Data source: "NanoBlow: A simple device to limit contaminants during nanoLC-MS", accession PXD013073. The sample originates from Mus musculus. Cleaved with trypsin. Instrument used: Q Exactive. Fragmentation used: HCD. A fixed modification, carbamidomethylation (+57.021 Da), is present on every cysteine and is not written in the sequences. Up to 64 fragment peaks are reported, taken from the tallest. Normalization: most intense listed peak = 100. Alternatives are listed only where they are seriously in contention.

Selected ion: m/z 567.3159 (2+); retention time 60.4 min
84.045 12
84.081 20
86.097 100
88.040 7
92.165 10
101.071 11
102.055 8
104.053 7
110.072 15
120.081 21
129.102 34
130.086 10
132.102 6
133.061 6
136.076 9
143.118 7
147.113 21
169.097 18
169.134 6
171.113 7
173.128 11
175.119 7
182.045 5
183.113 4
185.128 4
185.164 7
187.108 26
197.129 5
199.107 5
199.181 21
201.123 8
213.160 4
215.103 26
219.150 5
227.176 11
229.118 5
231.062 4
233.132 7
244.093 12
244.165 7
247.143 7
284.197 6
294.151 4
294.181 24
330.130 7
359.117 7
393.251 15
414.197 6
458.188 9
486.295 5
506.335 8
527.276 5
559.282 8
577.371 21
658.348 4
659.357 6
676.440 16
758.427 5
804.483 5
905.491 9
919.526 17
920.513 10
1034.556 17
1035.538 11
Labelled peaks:
ion	m/z
y1 +K	147.113
y2 +F	294.181
y3 +V	393.251
y4 +I	506.335
y5 +A	577.371
y6 +V	676.440
y8 +DQ	919.526
y9 +D	1034.556
b2 +VD	215.103
b3 +D	330.130
b4 +Q	458.188
y1-H2O	129.102
y1-NH3	130.086
a2	187.108
internal VA-CO	143.118
internal VA	171.113
internal AI	185.128
internal IV-CO	185.164
internal IV	213.160
internal VF-CO	219.150
internal DD	231.062
internal DQ	244.093
internal VF	247.143
internal VAI	284.197
internal DDQ	359.117
internal DQVA	414.197
Q-NH3 immonium	84.045
K-NH3 immonium	84.081
L/I immonium	86.097
D immonium	88.040
Q immonium	101.071
F immonium	120.081
Match: VDDQVAIVFK
Conf.: 0.99
Modified residues: none; Chemical formula: C52H84N12O16; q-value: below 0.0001